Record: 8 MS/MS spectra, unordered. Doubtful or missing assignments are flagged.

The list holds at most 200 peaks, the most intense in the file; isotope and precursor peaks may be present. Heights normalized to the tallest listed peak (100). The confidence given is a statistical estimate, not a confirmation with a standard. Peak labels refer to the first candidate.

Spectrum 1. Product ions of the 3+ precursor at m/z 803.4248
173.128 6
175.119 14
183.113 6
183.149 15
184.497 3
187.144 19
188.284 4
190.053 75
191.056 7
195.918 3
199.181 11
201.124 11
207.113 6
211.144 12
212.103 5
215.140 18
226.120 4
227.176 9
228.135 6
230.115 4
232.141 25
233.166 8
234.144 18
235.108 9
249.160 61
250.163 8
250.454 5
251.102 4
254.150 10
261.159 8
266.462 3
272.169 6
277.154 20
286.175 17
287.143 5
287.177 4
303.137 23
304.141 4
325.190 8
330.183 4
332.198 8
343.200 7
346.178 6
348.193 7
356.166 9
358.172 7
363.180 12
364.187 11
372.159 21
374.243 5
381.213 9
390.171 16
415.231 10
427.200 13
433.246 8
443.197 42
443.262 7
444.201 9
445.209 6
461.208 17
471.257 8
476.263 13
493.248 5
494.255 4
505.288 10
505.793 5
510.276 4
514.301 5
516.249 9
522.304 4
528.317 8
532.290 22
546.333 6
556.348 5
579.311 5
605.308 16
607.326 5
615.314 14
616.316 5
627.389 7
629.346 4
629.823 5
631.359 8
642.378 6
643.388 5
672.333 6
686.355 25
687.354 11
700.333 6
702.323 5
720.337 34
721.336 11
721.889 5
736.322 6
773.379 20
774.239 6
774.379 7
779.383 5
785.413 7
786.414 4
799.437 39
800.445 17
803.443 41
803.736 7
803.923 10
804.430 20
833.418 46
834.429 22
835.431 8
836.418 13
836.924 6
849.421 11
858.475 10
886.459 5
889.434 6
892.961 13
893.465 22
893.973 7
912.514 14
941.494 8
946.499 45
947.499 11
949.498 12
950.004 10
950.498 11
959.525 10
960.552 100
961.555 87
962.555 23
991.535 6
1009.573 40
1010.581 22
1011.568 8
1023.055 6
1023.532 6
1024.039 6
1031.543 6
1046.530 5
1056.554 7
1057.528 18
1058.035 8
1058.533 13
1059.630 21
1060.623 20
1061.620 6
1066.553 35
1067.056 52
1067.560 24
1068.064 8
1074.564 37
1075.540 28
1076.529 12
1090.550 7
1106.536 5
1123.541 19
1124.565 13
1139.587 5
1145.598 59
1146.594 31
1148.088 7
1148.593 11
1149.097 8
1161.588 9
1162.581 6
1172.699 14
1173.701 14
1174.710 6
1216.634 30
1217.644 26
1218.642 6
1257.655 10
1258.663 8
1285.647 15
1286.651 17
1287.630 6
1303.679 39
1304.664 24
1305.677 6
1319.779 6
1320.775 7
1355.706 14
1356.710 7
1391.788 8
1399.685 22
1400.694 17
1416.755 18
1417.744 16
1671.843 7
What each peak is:
249.160  a2
1067.056  y19(2+) 13C
1009.573  y9
799.437  y7
1066.553  y19(2+)
686.355  y6
1067.560  y19(2+) 13C2
893.465  y16(2+) 13C
1010.581  y9 13C
1399.685  b12
277.154  b2
234.144  y2
800.445  y7 13C
1400.694  b12 13C
1286.651  b11 13C
1285.647  b11
615.314  y5
912.514  y8
836.418  y15(2+)
892.961  y16(2+)
949.498  y17(2+)
687.354  y6 13C
950.498  y17(2+) 13C2
1148.593  y20(2+) 13C
950.004  y17(2+) 13C
505.288  y9(2+)
1257.655  a11
381.213  y3
1258.663  a11 13C
250.163  a2 13C
1149.097  y20(2+) 13C2
325.190  PLN internal
1068.064  y19(2+) 13C3
1671.843  y15
348.193  SFL internal
893.973  y16(2+) 13C2
1148.088  y20(2+)
1023.055  y18(2+)
346.178  b3-H2O
836.924  y15(2+) 13C
616.316  y5 13C
505.793  y9(2+) 13C
1139.587  y20-NH3(2+)
374.243  FLL internal
493.248  b4-H2O
510.276  y4-H2O
330.183  SFL-H2O internal
Peptide call: LYSFLLNDSPLNPLLASFFSK plus a sodium ion in place of a proton (+21.982 Da), site not determined (prob. 0.90)

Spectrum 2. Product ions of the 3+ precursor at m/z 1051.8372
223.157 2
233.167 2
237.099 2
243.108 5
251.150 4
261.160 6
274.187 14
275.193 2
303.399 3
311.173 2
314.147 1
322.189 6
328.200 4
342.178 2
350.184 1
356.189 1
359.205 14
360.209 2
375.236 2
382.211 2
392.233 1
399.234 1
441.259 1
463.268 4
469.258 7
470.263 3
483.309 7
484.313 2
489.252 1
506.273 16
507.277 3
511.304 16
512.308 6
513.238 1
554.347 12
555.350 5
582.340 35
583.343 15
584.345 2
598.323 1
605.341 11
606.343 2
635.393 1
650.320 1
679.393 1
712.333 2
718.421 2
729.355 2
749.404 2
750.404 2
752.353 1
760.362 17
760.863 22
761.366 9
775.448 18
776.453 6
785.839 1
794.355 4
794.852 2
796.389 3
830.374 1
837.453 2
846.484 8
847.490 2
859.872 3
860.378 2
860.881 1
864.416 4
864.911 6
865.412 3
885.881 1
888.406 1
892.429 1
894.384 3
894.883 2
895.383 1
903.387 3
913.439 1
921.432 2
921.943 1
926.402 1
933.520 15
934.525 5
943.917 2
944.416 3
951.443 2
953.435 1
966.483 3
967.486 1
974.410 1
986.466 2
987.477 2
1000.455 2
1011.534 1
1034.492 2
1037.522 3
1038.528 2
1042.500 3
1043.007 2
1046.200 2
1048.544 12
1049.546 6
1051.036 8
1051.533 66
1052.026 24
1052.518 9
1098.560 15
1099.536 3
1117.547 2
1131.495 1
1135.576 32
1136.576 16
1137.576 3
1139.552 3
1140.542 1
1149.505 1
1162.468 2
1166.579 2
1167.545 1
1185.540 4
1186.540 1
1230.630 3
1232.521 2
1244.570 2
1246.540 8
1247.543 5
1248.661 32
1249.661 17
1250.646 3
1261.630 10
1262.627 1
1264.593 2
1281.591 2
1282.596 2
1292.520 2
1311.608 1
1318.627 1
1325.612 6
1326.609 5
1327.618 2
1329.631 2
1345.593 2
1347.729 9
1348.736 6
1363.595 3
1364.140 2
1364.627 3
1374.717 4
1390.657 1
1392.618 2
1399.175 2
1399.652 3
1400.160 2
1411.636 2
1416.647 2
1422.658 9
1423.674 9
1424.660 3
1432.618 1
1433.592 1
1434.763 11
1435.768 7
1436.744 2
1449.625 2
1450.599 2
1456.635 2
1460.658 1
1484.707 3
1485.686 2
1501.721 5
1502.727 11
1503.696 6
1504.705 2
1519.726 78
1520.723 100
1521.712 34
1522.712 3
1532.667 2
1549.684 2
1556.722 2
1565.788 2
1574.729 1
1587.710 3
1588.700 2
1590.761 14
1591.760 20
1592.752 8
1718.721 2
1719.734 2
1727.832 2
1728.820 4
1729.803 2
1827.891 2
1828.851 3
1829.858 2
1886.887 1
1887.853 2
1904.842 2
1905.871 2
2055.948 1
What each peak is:
1135.576  y11
1248.661  y12
775.448  y7
1249.661  y12 13C
1136.576  y11 13C
506.273  y4
933.520  y9
359.205  y3
1048.544  y10
605.341  y5
1434.763  y14
1347.729  y13
846.484  y8
1435.768  y14 13C
1348.736  y13 13C
1049.546  y10 13C
776.453  y7 13C
934.525  y9 13C
243.108  b3
328.200  a4
1185.540  b12
794.355  b17(2+)
1587.710  b17
507.277  y4 13C
894.384  b19-H2O(2+)
903.387  b19(2+)
1137.576  y11 13C2
859.872  b18(2+)
944.416  b20-NH3(2+)
718.421  y6
951.443  b10
894.883  b19-H2O(2+) 13C
606.343  y5 13C
1565.788  y15
1904.842  b20
794.852  b17(2+) 13C
1588.700  b17 13C
360.209  y3 13C
1718.721  b18
342.178  y3-NH3
1456.635  b16-NH3
860.378  b18(2+) 13C
1719.734  b18 13C
1000.455  b21-H2O(2+)
1416.647  b15
943.917  b20-H2O(2+)
847.490  y8 13C
895.383  b19-H2O(2+) 13C2
1186.540  b12 13C
1167.545  b12-H2O
1390.657  y28-NH3(2+)
489.252  y4-NH3
860.881  b18(2+) 13C2
785.839  b17-NH3(2+)
356.189  b4
Peptide call: GQGIAAQMGHFSGSSGNMSVLSDSAGIVFPSR via the M+1 peak (prob. 0.99)
PTMs: none; Order taken from the database: G1-G3, A5-H10, F11-S12, G13-S15, G16-N17, P30-R32

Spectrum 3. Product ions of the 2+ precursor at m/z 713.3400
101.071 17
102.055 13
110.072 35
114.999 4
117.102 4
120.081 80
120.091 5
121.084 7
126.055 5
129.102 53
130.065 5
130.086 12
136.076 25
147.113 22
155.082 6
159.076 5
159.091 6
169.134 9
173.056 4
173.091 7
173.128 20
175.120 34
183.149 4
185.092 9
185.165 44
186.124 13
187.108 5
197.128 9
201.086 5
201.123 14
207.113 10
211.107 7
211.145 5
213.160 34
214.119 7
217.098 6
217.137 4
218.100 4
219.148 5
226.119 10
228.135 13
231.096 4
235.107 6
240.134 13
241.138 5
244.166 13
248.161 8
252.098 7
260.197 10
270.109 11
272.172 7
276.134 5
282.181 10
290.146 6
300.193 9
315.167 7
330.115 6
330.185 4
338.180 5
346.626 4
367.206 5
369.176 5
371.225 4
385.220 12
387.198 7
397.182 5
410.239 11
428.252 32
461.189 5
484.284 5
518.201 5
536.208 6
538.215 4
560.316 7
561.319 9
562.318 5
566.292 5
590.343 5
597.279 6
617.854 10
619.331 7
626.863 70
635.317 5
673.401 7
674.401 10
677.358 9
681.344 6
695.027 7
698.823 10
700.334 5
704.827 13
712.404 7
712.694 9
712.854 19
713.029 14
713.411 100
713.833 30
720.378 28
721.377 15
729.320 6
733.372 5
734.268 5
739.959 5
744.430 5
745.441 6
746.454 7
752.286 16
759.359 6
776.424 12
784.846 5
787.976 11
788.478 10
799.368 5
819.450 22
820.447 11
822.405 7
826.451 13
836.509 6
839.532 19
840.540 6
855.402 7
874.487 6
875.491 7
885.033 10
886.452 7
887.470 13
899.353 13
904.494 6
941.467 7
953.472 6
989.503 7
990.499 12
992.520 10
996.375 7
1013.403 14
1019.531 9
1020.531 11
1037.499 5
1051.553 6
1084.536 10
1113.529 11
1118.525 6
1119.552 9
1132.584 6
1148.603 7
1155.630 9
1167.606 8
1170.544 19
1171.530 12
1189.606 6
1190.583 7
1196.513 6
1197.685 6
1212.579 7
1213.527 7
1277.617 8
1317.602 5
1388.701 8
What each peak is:
120.081  imm(F)
129.102  y1-H2O
185.165  a2
110.072  imm(H)
213.160  b2
428.252  LSLN internal
147.113  y1
752.286  y6
1013.403  y8
899.353  y7
102.055  imm(E)
704.827  precursor-NH3(2+)
130.086  y1-NH3
385.220  y3
282.181  b3-H2O
300.193  b3
248.161  y2
315.167  SLN internal
996.375  y8-NH3
1213.527  y10
121.084  imm(F) 13C
536.208  y4
367.206  y3-H2O
518.201  y4-H2O
734.268  y6-H2O
Peptide call: VLSLNFSEC(triox)HTK (prob. 0.90)
PTMs: trioxidation on C9; Mass error: +3.4 ppm; Order taken from the database: V1-L2, S7-E8

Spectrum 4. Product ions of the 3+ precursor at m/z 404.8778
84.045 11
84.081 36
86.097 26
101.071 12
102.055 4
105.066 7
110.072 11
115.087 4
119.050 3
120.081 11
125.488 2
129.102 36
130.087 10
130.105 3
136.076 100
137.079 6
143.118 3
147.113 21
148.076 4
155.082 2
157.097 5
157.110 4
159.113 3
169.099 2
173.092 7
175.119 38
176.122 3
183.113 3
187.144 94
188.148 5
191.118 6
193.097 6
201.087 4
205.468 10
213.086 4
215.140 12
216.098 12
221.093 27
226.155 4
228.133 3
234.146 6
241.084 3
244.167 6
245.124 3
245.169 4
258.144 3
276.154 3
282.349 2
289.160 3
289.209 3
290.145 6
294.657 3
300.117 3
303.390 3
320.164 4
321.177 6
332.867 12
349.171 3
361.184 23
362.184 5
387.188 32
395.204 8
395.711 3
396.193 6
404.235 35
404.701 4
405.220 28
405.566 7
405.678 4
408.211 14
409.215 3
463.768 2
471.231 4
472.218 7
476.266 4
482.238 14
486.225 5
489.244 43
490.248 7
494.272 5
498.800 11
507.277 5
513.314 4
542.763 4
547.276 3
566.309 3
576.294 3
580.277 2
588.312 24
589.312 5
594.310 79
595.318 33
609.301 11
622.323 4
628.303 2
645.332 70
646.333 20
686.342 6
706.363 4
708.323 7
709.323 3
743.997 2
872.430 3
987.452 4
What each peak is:
175.119  y1
84.081  imm(K-NH3)
86.097  imm(L/I)
110.072  imm(H)
105.066  b2-NH3(2+)
686.342  y5
486.225  y3
542.763  y9(2+)
157.110  y1-H2O
226.155  b2
349.171  y2
872.430  y7
176.122  y1 13C
Peptide call: KPDSVSLHC(pam)R (prob. 0.40)

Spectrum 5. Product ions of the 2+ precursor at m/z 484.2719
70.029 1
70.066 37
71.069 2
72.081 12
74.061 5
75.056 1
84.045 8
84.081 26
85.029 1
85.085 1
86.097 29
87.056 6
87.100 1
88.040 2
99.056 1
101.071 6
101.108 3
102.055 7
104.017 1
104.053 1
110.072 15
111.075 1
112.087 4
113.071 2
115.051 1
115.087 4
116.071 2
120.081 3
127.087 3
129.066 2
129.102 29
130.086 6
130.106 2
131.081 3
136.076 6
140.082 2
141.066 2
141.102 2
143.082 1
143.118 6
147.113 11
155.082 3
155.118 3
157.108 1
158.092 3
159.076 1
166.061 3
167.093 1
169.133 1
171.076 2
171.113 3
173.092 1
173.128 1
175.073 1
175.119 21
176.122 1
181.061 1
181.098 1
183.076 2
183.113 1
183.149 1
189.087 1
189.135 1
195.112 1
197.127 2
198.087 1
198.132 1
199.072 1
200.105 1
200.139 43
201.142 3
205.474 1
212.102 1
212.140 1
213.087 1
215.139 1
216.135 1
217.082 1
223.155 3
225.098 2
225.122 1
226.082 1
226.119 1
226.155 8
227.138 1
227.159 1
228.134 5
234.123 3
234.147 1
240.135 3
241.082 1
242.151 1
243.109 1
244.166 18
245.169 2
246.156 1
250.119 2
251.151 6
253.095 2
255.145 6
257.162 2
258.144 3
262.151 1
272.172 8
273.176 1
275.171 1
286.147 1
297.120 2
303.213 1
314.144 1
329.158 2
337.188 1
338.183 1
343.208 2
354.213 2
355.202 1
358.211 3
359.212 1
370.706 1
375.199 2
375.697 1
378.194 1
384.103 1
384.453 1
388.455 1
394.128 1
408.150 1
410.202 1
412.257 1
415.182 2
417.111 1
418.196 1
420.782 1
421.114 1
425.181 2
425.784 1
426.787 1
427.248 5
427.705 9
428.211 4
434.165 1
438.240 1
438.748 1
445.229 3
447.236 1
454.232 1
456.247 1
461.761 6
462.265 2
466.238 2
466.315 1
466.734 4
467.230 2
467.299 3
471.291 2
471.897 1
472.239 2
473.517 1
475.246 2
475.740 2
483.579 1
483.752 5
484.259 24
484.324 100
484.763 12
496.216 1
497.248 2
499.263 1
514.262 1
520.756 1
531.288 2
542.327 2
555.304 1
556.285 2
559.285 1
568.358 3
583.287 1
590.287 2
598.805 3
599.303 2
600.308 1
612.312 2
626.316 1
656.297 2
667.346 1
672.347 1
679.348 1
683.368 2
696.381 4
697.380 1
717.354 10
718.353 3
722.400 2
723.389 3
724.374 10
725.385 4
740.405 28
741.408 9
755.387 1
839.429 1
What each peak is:
200.139  a2
70.066  imm(P)
129.102  y1-H2O
86.097  imm(L/I)
740.405  y7
84.081  imm(K-NH3)
244.166  y2
147.113  y1
724.374  b7
741.408  y7 13C
226.155  y2-H2O
130.086  y1-NH3
87.056  a1
427.248  y8(2+)
228.134  b2
696.381  a7
112.087  imm(R-NH3)
568.358  y5
201.142  a2 13C
101.108  imm(K)
88.040  imm(D)
722.400  y7-H2O
71.069  imm(P) 13C
245.169  y2 13C
556.285  b5
130.106  y1-H2O 13C
257.162  a3
329.158  GDR internal
227.138  y2-NH3
697.380  a7 13C
85.085  imm(K-NH3) 13C
412.257  y4
87.100  imm(L/I) 13C
227.159  y2-H2O 13C
115.051  b1
370.706  y7(2+)
Peptide call: (cam)-GLGDRPAPK (prob. 0.70)

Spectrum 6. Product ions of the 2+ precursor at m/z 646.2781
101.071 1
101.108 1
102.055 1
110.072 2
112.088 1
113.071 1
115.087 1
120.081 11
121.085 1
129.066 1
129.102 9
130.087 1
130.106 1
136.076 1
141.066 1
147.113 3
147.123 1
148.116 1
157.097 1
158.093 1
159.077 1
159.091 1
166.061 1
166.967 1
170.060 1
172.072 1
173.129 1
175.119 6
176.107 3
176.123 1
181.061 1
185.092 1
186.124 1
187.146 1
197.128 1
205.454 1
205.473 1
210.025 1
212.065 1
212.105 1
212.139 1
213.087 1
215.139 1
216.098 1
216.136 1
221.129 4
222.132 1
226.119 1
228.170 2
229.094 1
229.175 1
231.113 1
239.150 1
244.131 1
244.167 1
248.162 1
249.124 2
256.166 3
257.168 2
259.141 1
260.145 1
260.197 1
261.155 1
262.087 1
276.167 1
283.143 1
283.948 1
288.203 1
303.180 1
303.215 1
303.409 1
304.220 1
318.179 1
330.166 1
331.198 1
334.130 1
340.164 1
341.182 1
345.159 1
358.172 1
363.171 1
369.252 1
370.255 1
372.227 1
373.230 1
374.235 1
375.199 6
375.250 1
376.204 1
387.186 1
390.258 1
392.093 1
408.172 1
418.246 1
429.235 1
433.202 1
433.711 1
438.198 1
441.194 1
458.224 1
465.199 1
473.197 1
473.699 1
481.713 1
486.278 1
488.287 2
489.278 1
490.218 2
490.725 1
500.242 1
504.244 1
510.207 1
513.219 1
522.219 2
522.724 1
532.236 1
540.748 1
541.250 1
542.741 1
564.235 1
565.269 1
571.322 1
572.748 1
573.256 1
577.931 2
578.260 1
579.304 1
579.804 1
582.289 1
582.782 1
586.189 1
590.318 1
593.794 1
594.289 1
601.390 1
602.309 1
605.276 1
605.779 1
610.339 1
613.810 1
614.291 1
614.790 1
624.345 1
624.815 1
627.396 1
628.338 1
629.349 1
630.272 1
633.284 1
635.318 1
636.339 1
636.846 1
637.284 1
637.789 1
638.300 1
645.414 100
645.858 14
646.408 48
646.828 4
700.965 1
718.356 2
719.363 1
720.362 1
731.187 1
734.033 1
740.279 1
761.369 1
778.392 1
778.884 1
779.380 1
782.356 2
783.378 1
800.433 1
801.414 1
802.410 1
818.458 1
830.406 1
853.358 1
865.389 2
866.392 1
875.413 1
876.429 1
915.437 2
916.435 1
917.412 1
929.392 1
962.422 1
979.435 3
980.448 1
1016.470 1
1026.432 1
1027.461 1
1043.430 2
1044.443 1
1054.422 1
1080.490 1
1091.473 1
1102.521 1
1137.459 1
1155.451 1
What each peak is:
120.081  imm(F)
129.102  y1-H2O
375.199  y4
221.129  a2
147.113  y1
979.435  y9-CH4SO
782.356  y7
249.124  b2
522.219  y9(2+)
865.389  y8-CH4SO
490.218  y9-CH4SO(2+)
488.287  y5
1043.430  y9
866.392  y8-CH4SO 13C
130.087  y1-NH3
261.155  y2
929.392  y8
318.179  y3
465.199  y8(2+)
637.789  precursor-H2O(2+) 13C
540.748  y10-CH4SO(2+)
637.284  precursor-H2O(2+)
572.748  y10(2+)
602.309  y6-NH3
130.106  y1-H2O 13C
541.250  y10-CH4SO(2+) 13C
121.085  imm(F) 13C
522.724  y9(2+) 13C
231.113  b2-H2O
1080.490  y10-CH4SO
433.202  y8-CH4SO(2+)
363.171  b3
345.159  b3-H2O
244.131  y2-NH3
490.725  y9-CH4SO(2+) 13C
376.204  y4 13C
510.207  b4
358.172  y4-NH3
853.358  b7-CH4SO
740.279  b6-CH4SO
222.132  a2 13C
101.108  imm(K)
229.094  GGN internal
148.116  y1 13C
564.235  y10-NH3(2+)
Peptide call: FTNM(ox)M(diox)MIGGNK (prob. 0.55) / FTNM(ox)MM(diox)IGGNK (prob. 0.35)
These differ only in where the modification sits.

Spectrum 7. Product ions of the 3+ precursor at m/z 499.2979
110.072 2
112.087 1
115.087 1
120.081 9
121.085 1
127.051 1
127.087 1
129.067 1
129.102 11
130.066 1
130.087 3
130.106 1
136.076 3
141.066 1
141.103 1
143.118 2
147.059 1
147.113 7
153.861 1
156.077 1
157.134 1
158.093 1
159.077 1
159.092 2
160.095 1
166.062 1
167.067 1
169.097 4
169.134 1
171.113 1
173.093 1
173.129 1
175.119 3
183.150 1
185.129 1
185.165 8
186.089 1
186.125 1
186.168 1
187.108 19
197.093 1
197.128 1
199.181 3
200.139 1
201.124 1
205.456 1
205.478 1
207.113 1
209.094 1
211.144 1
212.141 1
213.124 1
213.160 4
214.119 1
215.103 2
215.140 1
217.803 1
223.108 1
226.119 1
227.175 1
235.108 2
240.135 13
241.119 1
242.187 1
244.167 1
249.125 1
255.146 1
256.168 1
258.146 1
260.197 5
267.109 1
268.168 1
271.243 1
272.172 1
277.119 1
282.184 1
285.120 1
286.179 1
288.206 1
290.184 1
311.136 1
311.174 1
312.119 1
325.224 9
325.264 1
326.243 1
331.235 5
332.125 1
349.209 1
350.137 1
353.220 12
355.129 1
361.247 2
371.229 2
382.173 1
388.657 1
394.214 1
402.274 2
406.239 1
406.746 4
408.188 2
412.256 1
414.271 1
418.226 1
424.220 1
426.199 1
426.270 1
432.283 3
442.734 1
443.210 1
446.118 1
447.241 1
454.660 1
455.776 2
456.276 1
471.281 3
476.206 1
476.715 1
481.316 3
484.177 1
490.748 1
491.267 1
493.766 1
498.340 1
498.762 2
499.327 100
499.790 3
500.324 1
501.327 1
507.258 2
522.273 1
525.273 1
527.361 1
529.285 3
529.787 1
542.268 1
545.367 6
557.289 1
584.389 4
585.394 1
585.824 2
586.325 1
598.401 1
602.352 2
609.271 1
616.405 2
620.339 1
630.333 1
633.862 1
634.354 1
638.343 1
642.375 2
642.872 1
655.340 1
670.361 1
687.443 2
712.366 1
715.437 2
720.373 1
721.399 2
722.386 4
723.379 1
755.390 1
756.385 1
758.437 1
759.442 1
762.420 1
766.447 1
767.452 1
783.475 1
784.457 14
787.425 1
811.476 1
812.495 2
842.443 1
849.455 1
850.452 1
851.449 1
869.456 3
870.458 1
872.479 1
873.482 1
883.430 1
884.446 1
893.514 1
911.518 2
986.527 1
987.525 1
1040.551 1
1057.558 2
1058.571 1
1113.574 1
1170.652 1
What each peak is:
129.102  y1-H2O
185.165  a2
147.113  y1
213.160  b2
584.389  y5
130.087  y1-NH3
529.285  y9(2+)
1057.558  y9
585.824  y10(2+)
642.375  y11(2+)
586.325  y10(2+) 13C
493.766  y8(2+)
986.527  y8
758.437  y6
872.479  y7
529.787  y9(2+) 13C
1058.571  y9 13C
642.872  y11(2+) 13C
987.525  y8 13C
585.394  y5 13C
186.168  a2 13C
130.106  y1-H2O 13C
1170.652  y10
873.482  y7 13C
633.862  y11-NH3(2+)
112.087  imm(R-NH3)
759.442  y6 13C
326.243  b3
200.139  y3-NH3(2+)
Peptide call: LVILANNC(pam)PALRK (prob. 0.85)
PTMs: propionamide on C8; Mass error: +0.9 ppm; Order taken from the database: L1-V2, P9-R12

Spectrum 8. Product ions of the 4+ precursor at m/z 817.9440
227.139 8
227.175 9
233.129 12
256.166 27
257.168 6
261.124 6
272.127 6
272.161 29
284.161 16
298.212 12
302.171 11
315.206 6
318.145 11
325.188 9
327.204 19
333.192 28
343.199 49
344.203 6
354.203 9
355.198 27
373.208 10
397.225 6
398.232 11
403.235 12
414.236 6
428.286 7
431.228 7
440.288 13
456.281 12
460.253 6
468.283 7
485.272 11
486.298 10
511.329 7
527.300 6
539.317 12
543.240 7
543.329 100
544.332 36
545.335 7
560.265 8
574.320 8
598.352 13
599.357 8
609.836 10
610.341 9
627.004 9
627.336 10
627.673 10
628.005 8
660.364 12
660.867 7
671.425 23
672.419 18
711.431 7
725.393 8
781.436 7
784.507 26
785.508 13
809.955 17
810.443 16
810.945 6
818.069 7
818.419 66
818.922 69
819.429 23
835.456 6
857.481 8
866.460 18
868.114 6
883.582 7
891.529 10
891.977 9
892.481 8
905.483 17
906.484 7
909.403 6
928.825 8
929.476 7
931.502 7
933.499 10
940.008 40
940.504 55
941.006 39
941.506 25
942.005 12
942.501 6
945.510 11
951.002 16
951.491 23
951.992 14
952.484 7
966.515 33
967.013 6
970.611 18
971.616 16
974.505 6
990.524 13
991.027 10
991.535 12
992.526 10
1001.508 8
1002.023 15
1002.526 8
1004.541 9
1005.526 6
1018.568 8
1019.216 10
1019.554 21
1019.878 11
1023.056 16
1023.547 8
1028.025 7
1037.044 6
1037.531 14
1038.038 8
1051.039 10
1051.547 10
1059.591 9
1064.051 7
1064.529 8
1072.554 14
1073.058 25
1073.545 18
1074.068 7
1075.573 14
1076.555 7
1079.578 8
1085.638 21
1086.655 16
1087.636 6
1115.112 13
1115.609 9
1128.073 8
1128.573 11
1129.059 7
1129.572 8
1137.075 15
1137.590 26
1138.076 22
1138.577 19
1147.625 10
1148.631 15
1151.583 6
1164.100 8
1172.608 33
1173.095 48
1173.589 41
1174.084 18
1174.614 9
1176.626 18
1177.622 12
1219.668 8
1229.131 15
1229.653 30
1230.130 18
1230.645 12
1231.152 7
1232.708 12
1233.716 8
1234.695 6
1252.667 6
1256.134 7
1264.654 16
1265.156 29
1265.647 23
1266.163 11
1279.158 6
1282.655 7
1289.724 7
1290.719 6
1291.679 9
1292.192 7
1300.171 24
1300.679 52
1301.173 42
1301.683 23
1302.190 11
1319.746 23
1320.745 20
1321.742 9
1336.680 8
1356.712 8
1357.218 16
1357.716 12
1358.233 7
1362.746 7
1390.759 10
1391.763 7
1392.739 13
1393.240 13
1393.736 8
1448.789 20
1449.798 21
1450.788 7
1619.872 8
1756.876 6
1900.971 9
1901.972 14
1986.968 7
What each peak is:
543.329  y4
940.504  y16(2+) 13C
1300.679  y24(2+) 13C
343.199  SALA internal
1301.173  y24(2+) 13C2
940.008  y16(2+)
941.006  y16(2+) 13C2
544.332  y4 13C
1172.608  y21(2+)
1265.156  y23(2+) 13C
272.161  ISA internal
333.192  y2
256.166  ALA internal
355.198  b4-H2O
784.507  y6
941.506  y16(2+) 13C3
1300.171  y24(2+)
1301.683  y24(2+) 13C3
671.425  y5
1319.746  y11
1265.647  y23(2+) 13C2
1449.798  y12 13C
1085.638  y9
1320.745  y11 13C
1448.789  y12
327.204  AIAA internal
970.611  y8
809.955  y14(2+)
284.161  b3-H2O
1264.654  y23(2+)
971.616  y8 13C
1357.218  y25(2+) 13C
1137.075  y20(2+)
1229.131  y22(2+)
990.524  y17(2+)
785.508  y6 13C
991.535  y17(2+) 13C2
539.317  b6-H2O
1357.716  y25(2+) 13C2
298.212  LAI internal
660.364  y11(2+)
1232.708  y10
302.171  b3
318.145  PYG internal
1128.573  y20-H2O(2+) 13C
373.208  b4
1147.625  b12
627.336  y16(3+) 13C
486.298  b5
627.673  y16(3+) 13C2
1390.759  b15
991.027  y17(2+) 13C
1321.742  y11 13C2
1291.679  y24-NH3(2+)
627.004  y16(3+)
1356.712  y25(2+)
1164.100  y21-NH3(2+)
1233.716  y10 13C
1128.073  y20-H2O(2+)
628.005  y16(3+) 13C3
1391.763  b15 13C
1289.724  b14
660.867  y11(2+) 13C
931.502  y16-NH3(2+)
428.286  SVLK internal
1292.192  y24-NH3(2+) 13C
1256.134  y23-NH3(2+)
545.335  y4 13C2
468.283  b5-H2O
781.436  y13(2+)
883.582  y7
431.228  PYGI internal
397.225  PLW internal
257.168  ALA internal 13C
1290.719  b14 13C
344.203  SALA internal 13C
Peptide call: TISALAIAALAEAATPYGIESFDSVLKPLWK and a sodium ion in place of a proton (+21.982 Da), position not fixed by the fragments (prob. 0.90)

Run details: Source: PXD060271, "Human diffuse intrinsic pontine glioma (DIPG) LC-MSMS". In terms of species, the sample is from Homo sapiens. Protease used: trypsin. Fragmentation was carried out by HCD, with Q Exactive HF as the instrument.